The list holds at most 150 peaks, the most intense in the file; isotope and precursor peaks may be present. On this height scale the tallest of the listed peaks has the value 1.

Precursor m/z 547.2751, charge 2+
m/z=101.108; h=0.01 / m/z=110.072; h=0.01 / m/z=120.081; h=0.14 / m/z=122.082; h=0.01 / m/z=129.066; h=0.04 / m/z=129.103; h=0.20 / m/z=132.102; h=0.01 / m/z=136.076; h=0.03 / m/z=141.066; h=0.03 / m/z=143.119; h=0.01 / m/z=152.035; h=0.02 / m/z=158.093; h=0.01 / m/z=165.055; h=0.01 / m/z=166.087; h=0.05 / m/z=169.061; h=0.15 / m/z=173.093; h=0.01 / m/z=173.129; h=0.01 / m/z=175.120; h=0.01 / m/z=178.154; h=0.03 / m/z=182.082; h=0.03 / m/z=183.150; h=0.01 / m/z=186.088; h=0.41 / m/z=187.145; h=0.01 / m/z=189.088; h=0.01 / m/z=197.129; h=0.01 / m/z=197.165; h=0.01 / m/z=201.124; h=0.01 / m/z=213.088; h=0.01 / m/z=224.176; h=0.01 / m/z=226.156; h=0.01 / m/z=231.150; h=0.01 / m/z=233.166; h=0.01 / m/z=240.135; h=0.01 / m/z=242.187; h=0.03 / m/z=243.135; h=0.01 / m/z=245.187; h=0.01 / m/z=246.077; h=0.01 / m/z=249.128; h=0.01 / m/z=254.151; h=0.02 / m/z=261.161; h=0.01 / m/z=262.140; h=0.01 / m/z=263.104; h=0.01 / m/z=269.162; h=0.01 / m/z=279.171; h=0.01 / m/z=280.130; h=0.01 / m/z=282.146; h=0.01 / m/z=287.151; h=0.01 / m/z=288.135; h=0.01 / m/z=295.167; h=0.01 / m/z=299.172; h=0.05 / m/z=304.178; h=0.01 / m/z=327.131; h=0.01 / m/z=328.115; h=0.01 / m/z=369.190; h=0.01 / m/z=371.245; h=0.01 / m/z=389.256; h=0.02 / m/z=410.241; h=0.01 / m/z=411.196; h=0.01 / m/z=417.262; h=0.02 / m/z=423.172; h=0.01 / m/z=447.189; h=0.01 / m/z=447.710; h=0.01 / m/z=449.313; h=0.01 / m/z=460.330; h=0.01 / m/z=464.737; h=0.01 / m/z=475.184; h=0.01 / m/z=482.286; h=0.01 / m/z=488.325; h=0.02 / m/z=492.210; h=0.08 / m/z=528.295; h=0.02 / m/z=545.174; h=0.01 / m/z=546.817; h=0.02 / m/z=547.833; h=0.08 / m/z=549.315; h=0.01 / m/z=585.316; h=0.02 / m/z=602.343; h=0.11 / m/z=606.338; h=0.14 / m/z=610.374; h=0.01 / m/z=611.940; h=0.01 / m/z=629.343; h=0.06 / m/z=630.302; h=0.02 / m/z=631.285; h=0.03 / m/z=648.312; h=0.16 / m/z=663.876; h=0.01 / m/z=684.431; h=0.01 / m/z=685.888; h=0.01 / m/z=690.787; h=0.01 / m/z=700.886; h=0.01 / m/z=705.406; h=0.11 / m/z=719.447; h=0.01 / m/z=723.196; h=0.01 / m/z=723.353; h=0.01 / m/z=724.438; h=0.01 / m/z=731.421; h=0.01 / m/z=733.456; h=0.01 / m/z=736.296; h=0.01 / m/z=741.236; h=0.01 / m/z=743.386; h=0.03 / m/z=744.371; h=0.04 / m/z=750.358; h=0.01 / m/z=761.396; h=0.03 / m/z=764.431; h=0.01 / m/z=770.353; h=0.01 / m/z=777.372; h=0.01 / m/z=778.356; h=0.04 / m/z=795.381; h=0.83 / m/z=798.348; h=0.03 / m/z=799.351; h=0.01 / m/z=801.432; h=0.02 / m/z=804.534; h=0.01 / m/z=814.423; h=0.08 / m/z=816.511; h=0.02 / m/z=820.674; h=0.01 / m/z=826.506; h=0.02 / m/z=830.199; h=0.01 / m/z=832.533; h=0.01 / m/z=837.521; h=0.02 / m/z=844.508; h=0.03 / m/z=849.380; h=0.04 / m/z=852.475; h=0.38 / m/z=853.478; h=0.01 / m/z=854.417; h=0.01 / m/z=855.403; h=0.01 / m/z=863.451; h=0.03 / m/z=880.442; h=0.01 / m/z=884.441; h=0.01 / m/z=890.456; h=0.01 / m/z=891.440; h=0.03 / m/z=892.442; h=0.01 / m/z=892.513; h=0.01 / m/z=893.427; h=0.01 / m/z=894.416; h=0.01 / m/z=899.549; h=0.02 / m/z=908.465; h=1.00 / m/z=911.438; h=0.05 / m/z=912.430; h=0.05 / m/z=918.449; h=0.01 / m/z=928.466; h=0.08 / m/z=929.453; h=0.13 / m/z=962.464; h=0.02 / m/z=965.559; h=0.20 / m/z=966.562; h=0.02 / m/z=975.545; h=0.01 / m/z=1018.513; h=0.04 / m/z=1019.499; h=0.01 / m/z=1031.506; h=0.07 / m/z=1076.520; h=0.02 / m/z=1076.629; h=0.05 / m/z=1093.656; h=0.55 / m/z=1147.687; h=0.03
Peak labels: y1 +F at 166.087, y2 +N at 280.130, y4 +PD at 492.210, y5 +R at 648.312, y6 +F at 795.381, y7 +I at 908.465, b2 +GQ at 186.088, b3 +I at 299.172, b5 +FR at 602.343, b7 +PD at 814.423, b8 +N at 928.466, b8(2+) at 464.737, y2-NH3 at 263.104, y4-NH3 at 475.184, y5-H2O at 630.302, y5-NH3 at 631.285, y6-H2O at 777.372, y6-NH3 at 778.356, y7-H2O at 890.456, y7-NH3 at 891.440, y8-H2O at 1018.513, y8-NH3 at 1019.499, b2-NH3 at 169.061, b3-NH3 at 282.146, b5-NH3 at 585.316, b8-NH3 at 911.438, a2 at 158.093, int(PD) at 213.088, int(IF-CO) at 233.166, int(IF) at 261.161, int(FR) at 304.178, int(PDN) at 327.131, int(RPD) at 369.190, int(IFR) at 417.262, imm F at 120.081, y7-NH3 iso1 at 892.442
Sequences that fit:
1. GQIFRPDNF	0.50
2. GQLFRPDNF	0.50
The I/L forms fit the peaks equally well.
Neutral mass: 1092.536 Da
Further peaks fit a co-eluting peptide: KLFVGFLNR (2+, m/z 547.33): y1 at 175.120, b2 at 242.187, b3 at 389.256, b4 at 488.325, y4 at 549.315, y5 at 606.338, y6 at 705.406, y7 at 852.475, y8 at 965.559

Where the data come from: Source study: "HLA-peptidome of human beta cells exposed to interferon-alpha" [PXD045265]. Taxonomy: Homo sapiens. The sample: strain: ECN90 beta-cell line; material: pancreatic beta cells; treatment: interferon-alpha; fraction: odd HPLC fractions pool. No enzymatic digestion preceded the measurement of these peptides. Note that the instrument was Q Exactive HF.